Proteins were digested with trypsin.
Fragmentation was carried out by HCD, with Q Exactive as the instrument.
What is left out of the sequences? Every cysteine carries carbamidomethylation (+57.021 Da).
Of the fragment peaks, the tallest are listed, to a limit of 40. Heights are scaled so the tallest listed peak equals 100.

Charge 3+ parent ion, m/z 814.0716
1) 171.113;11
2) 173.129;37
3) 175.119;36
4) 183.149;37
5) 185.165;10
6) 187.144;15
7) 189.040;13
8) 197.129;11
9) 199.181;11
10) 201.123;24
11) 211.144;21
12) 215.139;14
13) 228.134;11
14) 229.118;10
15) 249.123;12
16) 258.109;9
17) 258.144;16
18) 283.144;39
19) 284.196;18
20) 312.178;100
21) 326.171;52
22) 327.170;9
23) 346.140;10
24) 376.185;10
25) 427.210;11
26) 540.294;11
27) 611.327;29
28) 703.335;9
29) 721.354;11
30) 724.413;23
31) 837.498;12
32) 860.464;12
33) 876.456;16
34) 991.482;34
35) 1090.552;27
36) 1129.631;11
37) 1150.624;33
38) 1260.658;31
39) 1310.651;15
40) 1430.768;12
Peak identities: 175.119 y1 | 312.178 y2 | 427.210 y3 | 540.294 y4 | 611.327 y5 | 724.413 y6 | 837.498 y7 | 1150.624 y10 | 1310.651 y11 | 283.144 a2 | 326.171 int. PLD | 376.185 int. LDF | 721.354 int. PLDFTF
Likeliest peptide: FYPLDFTFVCPSELIALDHR - good, 90%
Mods: only the fixed ones; Chemical formula: C115H166N26O31S; Calculated mass: 2439.1933 Da; Matched intensity: 46%; Bonds covered: 9 of 19; Neutral mass: 2439.193 Da; Specificity: one end was not made by the enzyme